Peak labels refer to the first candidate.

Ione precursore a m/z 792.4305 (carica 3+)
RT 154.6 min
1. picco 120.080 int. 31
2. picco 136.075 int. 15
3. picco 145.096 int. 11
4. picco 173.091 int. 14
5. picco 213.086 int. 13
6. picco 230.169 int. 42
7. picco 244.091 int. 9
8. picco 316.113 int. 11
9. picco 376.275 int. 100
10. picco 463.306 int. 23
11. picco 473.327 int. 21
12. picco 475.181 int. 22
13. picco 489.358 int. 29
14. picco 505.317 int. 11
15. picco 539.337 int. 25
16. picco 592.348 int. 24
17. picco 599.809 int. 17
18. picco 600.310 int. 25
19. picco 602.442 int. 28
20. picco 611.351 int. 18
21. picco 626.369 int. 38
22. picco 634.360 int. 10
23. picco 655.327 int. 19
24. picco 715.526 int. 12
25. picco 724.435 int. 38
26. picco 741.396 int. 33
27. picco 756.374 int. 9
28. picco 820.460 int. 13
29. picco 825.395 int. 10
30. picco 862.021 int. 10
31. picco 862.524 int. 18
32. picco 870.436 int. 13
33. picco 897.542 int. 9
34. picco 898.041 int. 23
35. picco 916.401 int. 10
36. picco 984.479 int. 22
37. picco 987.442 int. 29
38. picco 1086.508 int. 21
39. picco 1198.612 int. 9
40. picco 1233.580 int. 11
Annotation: 120.08 = immonium F; 136.08 = immonium Y; 230.17 = cleaved tag; 376.28 = y1; 489.36 = y2; 602.44 = y3; 655.33 = b3; 715.53 = y4; 756.37 = b4; 916.40 = b5; 987.44 = b6; 1086.51 = b7; 1233.58 = b8
Call: (+229.16)-FYN(+0.98)TC(+57.02)AVFGPDGTLLIK(+229.16) (95%)
Modifications: a TMT 6/10/11-plex tag on the N-terminus, deamidation on N3, carbamidomethylation on C5 and a TMT 6/10/11-plex tag on K17; Monoisotopic mass: 2374.2649 Da; Precursor error: +2.0 ppm; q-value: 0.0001; Taxon: Felis catus; Order not fixed by the main ion series: F1-N3, G9-T13

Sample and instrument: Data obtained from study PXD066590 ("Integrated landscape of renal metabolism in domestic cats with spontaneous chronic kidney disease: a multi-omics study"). The sample analysed here came from Felis catus. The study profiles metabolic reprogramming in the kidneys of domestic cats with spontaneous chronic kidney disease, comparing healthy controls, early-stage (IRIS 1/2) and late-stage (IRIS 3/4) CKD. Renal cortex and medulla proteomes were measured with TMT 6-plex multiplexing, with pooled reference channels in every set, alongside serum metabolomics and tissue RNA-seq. Recorded for this sample: material: kidney cortex. The protease used was trypsin. The spectra were recorded on Orbitrap Fusion Lumos.